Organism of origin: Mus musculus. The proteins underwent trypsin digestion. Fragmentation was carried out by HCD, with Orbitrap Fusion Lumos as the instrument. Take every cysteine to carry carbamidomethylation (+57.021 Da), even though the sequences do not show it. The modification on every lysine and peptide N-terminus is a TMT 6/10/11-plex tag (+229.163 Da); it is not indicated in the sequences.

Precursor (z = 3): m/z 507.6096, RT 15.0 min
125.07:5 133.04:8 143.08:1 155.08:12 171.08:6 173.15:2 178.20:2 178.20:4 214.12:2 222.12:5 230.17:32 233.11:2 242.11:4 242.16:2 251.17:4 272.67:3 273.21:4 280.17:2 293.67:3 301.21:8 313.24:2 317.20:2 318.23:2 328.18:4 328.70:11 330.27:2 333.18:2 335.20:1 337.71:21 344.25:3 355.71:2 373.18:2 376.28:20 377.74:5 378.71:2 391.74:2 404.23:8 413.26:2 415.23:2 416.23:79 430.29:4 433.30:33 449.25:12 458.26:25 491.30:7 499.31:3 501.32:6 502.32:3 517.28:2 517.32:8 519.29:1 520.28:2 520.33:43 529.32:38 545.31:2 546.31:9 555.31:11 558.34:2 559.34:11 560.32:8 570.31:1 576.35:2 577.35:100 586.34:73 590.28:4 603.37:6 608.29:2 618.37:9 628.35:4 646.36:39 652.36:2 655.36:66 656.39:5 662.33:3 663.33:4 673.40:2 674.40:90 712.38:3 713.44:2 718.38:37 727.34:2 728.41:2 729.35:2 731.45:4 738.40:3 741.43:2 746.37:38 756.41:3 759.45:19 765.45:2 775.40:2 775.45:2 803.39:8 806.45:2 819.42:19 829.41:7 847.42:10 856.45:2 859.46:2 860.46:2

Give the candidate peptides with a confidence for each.
1. ADIGCTPGSGK, very strong

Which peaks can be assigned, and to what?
{"Imm-C(cam)": 133.04, "internal PG": 155.08, "cleaved tag": 230.17, "internal PGS": 242.11, "a(1)": 273.21, "y(4)-H2O²⁺": 280.17, "b(1)": 301.21, "y(5)-H2O²⁺": 328.70, "y(5)²⁺": 337.71, "y(1)": 376.28, "b(2)": 416.23, "y(2)": 433.30, "a(3)": 501.32, "y(3)-H2O": 502.32, "y(3)": 520.33, "b(3)": 529.32, "a(4)": 558.34, "y(4)-H2O": 559.34, "y(4)-NH3": 560.32, "y(4)": 577.35, "b(4)": 586.34, "y(5)-H2O": 656.39, "y(5)": 674.40, "a(5)": 718.38, "b(5)": 746.37, "y(6)": 775.45, "a(6)": 819.42, "b(6)-H2O": 829.41, "b(6)": 847.42}

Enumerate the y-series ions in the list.
y1, y2, y3, y4, y5 and y6.